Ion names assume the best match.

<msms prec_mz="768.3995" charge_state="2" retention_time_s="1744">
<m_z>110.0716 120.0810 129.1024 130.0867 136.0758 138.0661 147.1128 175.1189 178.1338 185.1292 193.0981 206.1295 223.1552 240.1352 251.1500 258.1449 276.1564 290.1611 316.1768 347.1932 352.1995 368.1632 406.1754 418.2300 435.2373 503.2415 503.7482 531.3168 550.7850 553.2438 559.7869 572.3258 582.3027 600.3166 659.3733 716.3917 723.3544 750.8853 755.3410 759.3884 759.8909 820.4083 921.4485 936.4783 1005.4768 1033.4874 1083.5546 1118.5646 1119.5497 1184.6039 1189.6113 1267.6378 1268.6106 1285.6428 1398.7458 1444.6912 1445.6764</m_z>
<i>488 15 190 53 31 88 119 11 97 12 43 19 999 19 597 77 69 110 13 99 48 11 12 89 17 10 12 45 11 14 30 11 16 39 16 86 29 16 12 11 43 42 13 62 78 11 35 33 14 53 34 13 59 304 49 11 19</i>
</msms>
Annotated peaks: none made
Top candidate: no reliable match

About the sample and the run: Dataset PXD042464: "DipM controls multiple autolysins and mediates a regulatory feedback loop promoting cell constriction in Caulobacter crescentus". Source organism: Caulobacter vibrioides. Sample conditions: strain: NA1000 derivative; material: cells; extract: anti-FLAG co-immunoprecipitation after formaldehyde crosslinking. Protease used: trypsin. Measured on Q Exactive Plus (HCD).